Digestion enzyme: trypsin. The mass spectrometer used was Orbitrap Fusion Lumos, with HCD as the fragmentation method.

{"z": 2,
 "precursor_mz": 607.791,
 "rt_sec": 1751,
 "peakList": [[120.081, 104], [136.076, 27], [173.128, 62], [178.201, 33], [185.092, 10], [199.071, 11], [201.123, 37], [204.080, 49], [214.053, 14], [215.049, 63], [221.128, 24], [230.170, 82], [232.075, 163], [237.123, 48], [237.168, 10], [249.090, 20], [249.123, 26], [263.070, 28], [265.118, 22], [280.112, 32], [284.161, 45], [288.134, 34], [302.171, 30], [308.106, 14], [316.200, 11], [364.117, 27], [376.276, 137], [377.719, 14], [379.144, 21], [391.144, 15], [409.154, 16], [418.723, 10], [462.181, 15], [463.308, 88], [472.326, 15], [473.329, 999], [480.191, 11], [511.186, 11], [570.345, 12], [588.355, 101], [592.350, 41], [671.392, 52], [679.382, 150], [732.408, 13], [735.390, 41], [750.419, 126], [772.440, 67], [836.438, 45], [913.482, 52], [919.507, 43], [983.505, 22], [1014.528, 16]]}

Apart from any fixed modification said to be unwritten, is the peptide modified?
Yes. Modification list: carbamidomethylation on C2, oxidation on M5 and a TMT 6/10/11-plex tag on K8.

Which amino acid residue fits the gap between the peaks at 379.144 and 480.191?
The peaks are 101.047 apart, matching threonine (T) with residue mass 101.048.

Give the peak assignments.
ion	m/z
y1 +K[+229.1629]	376.276
y2 +P	473.329
y3 +D	588.355
y4 +M[+15.9949]	735.390
y5 +T	836.438
y5^2	418.723
y6 +F	983.505
b2 +AC[+57.0215]	232.075
b3 +F	379.144
b4 +T	480.191
y3-H2O	570.345
y4-CH4SO	671.392
y5-CH4SO	772.440
y6-CH4SO	919.507
b4-H2O	462.181
a2	204.080
FT-CO internal	221.128
TM[+15.9949] internal	249.090
FT internal	249.123
M[+15.9949]D internal	263.070
C[+57.0215]F-CO internal	280.112
C[+57.0215]F internal	308.106
TM[+15.9949]D internal	364.117
C[+57.0215]FT-H2O internal	391.144
C[+57.0215]FT internal	409.154
FTM[+15.9949]D internal	511.186
immonium F	120.081
intact tag	230.170

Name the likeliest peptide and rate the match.
AC[+57.0215]FTM[+15.9949]DPK[+229.1629] (secure)